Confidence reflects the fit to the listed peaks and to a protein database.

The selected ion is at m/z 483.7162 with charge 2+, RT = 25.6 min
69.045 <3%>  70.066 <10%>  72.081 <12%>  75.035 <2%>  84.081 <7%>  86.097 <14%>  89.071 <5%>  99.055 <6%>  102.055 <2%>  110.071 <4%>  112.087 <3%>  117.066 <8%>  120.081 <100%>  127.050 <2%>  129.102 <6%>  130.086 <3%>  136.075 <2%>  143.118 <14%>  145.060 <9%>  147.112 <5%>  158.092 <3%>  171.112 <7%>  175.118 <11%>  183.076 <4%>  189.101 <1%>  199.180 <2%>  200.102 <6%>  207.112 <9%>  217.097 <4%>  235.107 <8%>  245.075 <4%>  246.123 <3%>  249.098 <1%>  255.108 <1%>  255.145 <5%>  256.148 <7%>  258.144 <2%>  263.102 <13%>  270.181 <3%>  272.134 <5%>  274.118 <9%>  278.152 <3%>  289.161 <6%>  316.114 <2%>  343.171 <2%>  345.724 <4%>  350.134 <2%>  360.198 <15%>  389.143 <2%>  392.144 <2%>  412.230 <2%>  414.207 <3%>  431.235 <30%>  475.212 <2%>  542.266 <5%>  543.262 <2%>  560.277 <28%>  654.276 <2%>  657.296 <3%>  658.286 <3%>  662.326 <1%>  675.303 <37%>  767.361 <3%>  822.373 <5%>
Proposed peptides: {"GSFDEAANR": "99%"}
PTMs: none; Precursor neutral mass: 965.418 Da; Stretches of unproven order: G1-S2
Labelled peaks:
69.045 <3%> [?]  70.066 <10%> [?]  72.081 <12%> [?]  75.035 <2%> [?]  84.081 <7%> [?]  86.097 <14%> [?]  89.071 <5%> [?]  99.055 <6%> [?]  102.055 <2%> [imm(E)]  110.071 <4%> [?]  112.087 <3%> [imm(R-NH3)]  117.066 <8%> [a2]  120.081 <100%> [imm(F)]  127.050 <2%> [b2-H2O]  129.102 <6%> [?]  130.086 <3%> [?]  136.075 <2%> [?]  143.118 <14%> [?]  145.060 <9%> [b2]  147.112 <5%> [?]  158.092 <3%> [y1-NH3]  171.112 <7%> [?]  175.118 <11%> [y1]  183.076 <4%> [?]  189.101 <1%> [?]  199.180 <2%> [?]  200.102 <6%> [?]  207.112 <9%> [internal-SF-CO]  217.097 <4%> [internal-SF-H2O]  235.107 <8%> [internal-SF]  245.075 <4%> [internal-DE]  246.123 <3%> [?]  249.098 <1%> [?]  255.108 <1%> [?]  255.145 <5%> [?]  256.148 <7%> [?]  258.144 <2%> [?]  263.102 <13%> [internal-FD]  270.181 <3%> [?]  272.134 <5%> [y2-NH3]  274.118 <9%> [b3-H2O]  278.152 <3%> [?]  289.161 <6%> [y2]  316.114 <2%> [internal-DEA]  343.171 <2%> [y3-NH3]  345.724 <4%> [?]  350.134 <2%> [internal-SFD]  360.198 <15%> [y3]  389.143 <2%> [b4-H2O]  392.144 <2%> [internal-FDE]  412.230 <2%> [?]  414.207 <3%> [y4-NH3]  431.235 <30%> [y4]  475.212 <2%> [?]  542.266 <5%> [y5-H2O]  543.262 <2%> [?]  560.277 <28%> [y5]  654.276 <2%> [?]  657.296 <3%> [y6-H2O]  658.286 <3%> [?]  662.326 <1%> [?]  675.303 <37%> [y6]  767.361 <3%> [?]  822.373 <5%> [y7]

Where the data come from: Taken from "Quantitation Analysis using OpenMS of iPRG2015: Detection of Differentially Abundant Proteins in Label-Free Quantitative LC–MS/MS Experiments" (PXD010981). The sample was taken from Saccharomyces cerevisiae. Sample details: strain: S288c (ATCC 204508); material: tryptic digest of whole cells with spiked-in protein digests; spike-in mixture: sample 1. Proteolysis was carried out with trypsin. For these measurements the instrument was Q Exactive and fragmentation was done by HCD.